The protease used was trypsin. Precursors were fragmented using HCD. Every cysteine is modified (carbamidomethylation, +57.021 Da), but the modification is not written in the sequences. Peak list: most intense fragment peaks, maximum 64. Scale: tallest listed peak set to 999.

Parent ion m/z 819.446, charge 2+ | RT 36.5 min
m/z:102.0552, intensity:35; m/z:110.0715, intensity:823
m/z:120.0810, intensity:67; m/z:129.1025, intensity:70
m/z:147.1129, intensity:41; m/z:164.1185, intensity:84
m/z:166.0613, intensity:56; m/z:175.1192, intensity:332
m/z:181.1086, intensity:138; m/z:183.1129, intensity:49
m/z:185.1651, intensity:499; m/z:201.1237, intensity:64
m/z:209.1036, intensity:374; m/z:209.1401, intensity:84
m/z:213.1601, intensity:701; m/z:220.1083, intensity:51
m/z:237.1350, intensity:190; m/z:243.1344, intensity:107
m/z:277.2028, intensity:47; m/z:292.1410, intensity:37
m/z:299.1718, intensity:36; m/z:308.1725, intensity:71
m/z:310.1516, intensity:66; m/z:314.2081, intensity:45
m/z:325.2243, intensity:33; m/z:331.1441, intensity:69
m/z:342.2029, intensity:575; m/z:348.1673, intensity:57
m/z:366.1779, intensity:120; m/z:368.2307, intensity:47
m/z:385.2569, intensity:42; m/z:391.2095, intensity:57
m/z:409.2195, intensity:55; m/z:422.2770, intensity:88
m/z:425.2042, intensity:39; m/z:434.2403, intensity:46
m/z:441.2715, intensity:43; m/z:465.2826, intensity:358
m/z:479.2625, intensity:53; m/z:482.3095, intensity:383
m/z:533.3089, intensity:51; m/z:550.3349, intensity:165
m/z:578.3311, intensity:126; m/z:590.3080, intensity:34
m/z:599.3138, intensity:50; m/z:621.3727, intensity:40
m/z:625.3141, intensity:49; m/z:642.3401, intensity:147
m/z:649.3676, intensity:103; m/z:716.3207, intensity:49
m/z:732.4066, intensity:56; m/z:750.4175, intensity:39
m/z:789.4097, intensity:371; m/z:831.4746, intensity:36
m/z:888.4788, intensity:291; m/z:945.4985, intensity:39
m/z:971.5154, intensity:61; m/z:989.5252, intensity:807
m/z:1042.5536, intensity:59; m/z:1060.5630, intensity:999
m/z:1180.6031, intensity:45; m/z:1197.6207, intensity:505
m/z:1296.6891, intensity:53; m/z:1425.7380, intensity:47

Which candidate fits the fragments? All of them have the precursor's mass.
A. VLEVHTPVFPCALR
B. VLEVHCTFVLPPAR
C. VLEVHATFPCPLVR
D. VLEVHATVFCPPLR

D (VLEVHATVFCPPLR). Matched b and y ion counts: 10 for A, 10 for B, 14 for C and 18 for D.

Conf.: 99%
Annotation: 102.0552 E immonium, 110.0715 H immonium, 120.0810 F immonium, 175.1192 y1, 181.1086 int HA-CO, 183.1129 int TV-H2O, 185.1651 a2, 201.1237 int TV, 209.1036 int HA, 209.1401 int VH-CO, 213.1601 b2, 237.1350 int VH, 243.1344 int LE, 292.1410 int HAT-H2O, 308.1725 int VHA, 310.1516 int HAT, 314.2081 a3, 342.2029 b3, 348.1673 int EVH-H2O, 366.1779 int EVH, 368.2307 y3-NH3, 385.2569 y3, 409.2195 int VHAT, 441.2715 b4, 465.2826 y4-NH3, 479.2625 int LEVH, 482.3095 y4, 550.3349 a5, 578.3311 b5, 590.3080 y10-H2O(2+), 599.3138 y10(2+), 621.3727 a6, 625.3141 y5-NH3, 642.3401 y5, 649.3676 b6, 732.4066 b7-H2O, 750.4175 b7, 789.4097 y6, 831.4746 b8-H2O, 888.4788 y7, 971.5154 y8-H2O, 989.5252 y8, 1042.5536 y9-H2O, 1060.5630 y9, 1180.6031 y10-NH3, 1197.6207 y10, 1296.6891 y11, 1425.7380 y12